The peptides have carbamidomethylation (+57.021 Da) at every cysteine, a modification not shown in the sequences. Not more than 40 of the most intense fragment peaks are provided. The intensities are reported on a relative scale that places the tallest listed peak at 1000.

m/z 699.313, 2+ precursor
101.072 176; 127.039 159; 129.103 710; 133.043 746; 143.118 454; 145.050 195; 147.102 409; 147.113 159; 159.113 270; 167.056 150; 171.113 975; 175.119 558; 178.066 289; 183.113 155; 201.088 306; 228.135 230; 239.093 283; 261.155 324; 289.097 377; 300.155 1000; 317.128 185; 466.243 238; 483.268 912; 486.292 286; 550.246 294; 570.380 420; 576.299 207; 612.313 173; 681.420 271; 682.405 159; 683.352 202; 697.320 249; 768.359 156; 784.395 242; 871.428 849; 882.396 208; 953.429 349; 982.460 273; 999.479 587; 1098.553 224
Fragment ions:
  147.113 y1
  261.155 y2
  550.246 y5
  697.320 y6
  768.359 y7
  882.396 y8
  953.429 y9
  317.128 b3
  129.103 a2
  101.072 Q immonium
  133.043 C(cam) immonium
Best match: GVCQANAFSSDNK [high, 99%]
Modifications: only the fixed ones; Elemental formula: C56H88N18O22S; Calculated mass: 1396.6041 Da; Intensity explained: 25%; Backbone bonds with an ion: 8 of 12; Source protein: Pherophorin domain-containing protein (CHLRE_10g451752v5, A0A2K3DB82); Species: Chlamydomonas reinhardtii; Precursor neutral mass: 1396.611 Da; Stretches of unproven order: G1-C3, S9-D11

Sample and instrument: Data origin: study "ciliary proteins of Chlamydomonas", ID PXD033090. Species: Chlamydomonas reinhardtii. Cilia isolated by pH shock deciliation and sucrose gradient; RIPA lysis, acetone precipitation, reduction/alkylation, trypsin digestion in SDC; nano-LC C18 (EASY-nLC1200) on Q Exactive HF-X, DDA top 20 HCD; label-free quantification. Recorded for this sample: strain: 21gr (CC-1690, mt+); genotype: wild type; material: cilia. Digestion protease: trypsin. The peptide ions were fragmented by HCD.